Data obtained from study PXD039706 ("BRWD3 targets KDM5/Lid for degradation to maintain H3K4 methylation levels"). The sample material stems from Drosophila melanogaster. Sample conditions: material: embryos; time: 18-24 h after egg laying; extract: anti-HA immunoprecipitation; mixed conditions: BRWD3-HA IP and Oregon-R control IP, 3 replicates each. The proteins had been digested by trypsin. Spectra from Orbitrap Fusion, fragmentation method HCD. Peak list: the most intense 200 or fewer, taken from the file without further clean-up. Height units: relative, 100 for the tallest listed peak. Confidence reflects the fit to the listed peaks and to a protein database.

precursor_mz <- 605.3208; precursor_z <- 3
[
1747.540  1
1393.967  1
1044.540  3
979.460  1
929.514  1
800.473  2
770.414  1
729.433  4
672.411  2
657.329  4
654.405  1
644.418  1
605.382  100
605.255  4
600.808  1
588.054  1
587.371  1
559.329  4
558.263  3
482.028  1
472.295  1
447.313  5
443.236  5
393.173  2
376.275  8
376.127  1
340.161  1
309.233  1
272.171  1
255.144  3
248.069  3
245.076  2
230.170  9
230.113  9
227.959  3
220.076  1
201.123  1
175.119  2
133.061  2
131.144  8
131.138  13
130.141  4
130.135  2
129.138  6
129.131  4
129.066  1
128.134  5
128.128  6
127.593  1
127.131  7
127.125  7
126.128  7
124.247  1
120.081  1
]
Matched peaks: 126.128: tag reporter; 127.125: tag reporter; 127.131: tag reporter; 128.128: tag reporter; 128.134: tag reporter; 129.131: tag reporter; 129.138: tag reporter; 130.135: tag reporter; 130.141: tag reporter; 131.138: tag reporter; 131.144: tag reporter; 175.119: y_1; 230.170: tag ion; 255.144: y_2-NH3; 272.171: y_2; 443.236: y_4; 472.295: b_2; 558.263: y_5; 559.329: b_3; 644.418: a_4; 654.405: b_4-H2O; 657.329: y_6; 672.411: b_4; 729.433: b_5; 770.414: y_7; 800.473: b_6; 929.514: b_7; 1044.540: b_8
Proposed peptides: {"(+229.16)-LESIGAEDIVDGNPR": "almost certain"}
Modified residues: a TMT 6/10/11-plex tag on the N-terminus | Chemical formula: C74[13C]4H129N20[15N]O28 | Matched intensity: 43% | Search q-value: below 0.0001 | Protein's organism: Drosophila melanogaster | Stretches of unproven order: L1-E2, G12-N13